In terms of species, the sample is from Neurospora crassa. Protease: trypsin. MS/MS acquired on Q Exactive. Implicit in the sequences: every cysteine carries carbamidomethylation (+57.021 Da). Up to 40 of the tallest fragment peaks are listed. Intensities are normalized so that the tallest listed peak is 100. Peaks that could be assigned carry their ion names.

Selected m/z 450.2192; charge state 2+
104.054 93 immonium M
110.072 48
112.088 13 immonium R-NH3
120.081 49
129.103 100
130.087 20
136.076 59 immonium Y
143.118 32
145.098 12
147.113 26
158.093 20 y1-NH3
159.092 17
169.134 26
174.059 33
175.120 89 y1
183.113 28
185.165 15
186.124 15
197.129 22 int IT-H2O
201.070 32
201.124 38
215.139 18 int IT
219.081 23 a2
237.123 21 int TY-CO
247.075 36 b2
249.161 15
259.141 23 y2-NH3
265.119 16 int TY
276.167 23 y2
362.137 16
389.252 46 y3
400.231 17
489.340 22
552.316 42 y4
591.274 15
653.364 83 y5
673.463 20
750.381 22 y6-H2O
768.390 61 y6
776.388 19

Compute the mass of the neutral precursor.
Taking the proton mass 1.00728 off the m/z and then multiplying by 2 gives 898.424 Da.

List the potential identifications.
MDTYITR
Est. probability: 0.99

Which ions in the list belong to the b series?
b2.

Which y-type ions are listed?
y1, y2, y3, y4, y5 and y6.